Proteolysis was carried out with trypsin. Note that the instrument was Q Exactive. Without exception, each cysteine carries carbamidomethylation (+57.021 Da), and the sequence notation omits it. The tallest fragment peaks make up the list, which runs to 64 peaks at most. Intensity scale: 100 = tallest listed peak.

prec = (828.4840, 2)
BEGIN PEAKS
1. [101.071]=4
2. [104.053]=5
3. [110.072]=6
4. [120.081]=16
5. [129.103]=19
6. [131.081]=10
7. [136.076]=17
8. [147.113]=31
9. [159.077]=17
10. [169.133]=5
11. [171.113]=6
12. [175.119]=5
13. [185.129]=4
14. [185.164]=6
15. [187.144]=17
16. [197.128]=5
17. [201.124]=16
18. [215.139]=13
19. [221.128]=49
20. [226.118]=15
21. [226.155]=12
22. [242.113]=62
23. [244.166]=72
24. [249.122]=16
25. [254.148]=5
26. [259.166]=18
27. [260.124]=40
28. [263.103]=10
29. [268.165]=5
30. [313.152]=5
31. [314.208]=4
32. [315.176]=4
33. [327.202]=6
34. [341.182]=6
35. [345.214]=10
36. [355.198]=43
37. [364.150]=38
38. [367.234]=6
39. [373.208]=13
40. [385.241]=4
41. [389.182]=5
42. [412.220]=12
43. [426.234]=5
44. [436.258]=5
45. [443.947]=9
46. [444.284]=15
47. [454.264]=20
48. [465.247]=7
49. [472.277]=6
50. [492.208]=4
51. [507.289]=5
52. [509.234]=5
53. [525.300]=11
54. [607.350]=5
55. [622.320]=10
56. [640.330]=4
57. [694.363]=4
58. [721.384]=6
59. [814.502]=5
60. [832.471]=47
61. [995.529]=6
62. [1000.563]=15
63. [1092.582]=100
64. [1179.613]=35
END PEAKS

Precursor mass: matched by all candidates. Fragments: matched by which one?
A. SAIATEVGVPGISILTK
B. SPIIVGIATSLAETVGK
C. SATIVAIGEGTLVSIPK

Final answer: C, SATIVAIGEGTLVSIPK.

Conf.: firm
What each peak is:
ion	m/z
y1	147.113
y2	244.166
y4	444.284
y8	814.502
y10	1000.563
b2	159.077
b3	260.124
b4	373.208
b5	472.277
y1-H2O	129.103
y2-H2O	226.155
b3-H2O	242.113
b4-H2O	355.198
b5-H2O	454.264
b6-H2O	525.300
a2	131.081
a4	345.214
int(TIV)	314.208
int(ATIV)	385.241
Likely co-fragmented peptide: TFDLSPYPQYVGLR (2+, m/z 828.42): y1 175.119, b2 249.122, b3 364.150, y7 832.471, y8 995.529, y9 1092.582, y10 1179.613